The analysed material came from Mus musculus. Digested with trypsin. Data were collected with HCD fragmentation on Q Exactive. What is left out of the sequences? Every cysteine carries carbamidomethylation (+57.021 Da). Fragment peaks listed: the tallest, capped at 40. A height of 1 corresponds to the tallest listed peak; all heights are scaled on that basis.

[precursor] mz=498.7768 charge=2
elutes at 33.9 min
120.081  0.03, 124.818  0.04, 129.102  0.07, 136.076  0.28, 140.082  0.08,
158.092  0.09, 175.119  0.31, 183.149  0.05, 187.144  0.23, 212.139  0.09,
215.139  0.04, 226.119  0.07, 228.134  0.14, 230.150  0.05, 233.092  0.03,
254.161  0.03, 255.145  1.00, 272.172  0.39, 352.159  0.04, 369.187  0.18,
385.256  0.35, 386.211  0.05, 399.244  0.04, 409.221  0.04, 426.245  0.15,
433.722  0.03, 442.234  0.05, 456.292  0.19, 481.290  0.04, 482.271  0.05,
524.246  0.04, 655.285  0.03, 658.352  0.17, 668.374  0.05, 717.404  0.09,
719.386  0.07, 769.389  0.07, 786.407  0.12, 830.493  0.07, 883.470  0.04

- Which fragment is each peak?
    175.119 y1
  385.256 y3
  658.352 y6
  786.407 y7
  883.470 y8
  442.234 y8²⁺
  158.092 y1-NH3
  482.271 y4-H2O
  769.389 y7-NH3
  433.722 y8-NH3²⁺
  183.149 a2

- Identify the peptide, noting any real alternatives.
  LPQGTDPLR (high)

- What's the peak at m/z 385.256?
  What appears at m/z 385.256 is y3, namely the last 3 residues (PLR), charge 1+.